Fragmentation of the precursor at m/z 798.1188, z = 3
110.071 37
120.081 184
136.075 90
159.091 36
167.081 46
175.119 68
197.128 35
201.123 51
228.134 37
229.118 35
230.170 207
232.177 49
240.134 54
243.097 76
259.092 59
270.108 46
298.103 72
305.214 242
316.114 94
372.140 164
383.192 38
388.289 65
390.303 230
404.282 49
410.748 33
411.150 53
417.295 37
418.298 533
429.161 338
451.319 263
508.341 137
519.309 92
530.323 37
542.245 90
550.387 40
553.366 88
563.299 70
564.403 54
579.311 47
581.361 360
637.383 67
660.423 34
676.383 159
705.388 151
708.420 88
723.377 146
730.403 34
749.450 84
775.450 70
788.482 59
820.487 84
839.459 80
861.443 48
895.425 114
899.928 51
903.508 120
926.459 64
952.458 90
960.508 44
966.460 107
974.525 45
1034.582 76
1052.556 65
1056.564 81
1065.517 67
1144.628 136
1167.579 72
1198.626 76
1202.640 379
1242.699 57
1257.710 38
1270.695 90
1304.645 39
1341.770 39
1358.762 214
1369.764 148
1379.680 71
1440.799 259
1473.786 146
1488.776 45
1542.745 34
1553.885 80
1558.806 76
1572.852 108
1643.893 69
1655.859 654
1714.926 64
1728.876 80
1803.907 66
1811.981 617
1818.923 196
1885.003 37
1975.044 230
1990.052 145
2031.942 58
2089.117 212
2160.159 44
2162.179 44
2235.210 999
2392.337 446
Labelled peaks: no assignments
Possible peptides: none found
Measured neutral mass: 2391.335 Da

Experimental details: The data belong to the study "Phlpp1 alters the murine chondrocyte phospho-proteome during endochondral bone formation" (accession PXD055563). The sample under study is from Mus musculus. Enzyme: trypsin. The peptides were measured on Orbitrap Fusion Lumos.